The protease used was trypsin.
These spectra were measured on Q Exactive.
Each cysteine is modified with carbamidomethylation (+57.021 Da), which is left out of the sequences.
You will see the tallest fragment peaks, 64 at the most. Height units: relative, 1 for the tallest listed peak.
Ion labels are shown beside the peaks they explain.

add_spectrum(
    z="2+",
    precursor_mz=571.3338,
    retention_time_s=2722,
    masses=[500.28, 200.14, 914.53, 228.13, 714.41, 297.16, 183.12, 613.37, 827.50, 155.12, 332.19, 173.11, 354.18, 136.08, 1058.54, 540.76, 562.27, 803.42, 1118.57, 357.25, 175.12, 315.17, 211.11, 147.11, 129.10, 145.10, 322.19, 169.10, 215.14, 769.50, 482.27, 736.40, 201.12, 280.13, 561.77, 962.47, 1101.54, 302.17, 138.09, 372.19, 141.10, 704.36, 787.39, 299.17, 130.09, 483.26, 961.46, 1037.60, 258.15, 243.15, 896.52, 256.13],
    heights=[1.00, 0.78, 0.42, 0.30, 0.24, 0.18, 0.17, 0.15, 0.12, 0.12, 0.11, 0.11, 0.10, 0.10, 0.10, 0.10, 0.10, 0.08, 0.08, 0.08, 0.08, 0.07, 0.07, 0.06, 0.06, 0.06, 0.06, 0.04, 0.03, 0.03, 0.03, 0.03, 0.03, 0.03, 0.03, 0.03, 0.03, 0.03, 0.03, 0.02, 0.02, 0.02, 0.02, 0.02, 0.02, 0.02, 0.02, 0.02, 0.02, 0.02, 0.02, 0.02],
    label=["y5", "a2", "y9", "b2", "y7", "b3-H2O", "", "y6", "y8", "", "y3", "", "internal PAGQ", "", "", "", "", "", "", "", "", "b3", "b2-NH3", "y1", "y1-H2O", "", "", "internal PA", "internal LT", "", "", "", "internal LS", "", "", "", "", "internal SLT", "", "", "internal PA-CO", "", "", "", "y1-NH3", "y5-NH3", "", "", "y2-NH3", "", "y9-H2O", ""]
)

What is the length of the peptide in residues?
Its length is 11 residues.

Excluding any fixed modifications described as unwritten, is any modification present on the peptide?
No, none to report.

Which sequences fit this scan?
NLSLTIPAGQK (prob. 0.99)

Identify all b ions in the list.
b2 and b3.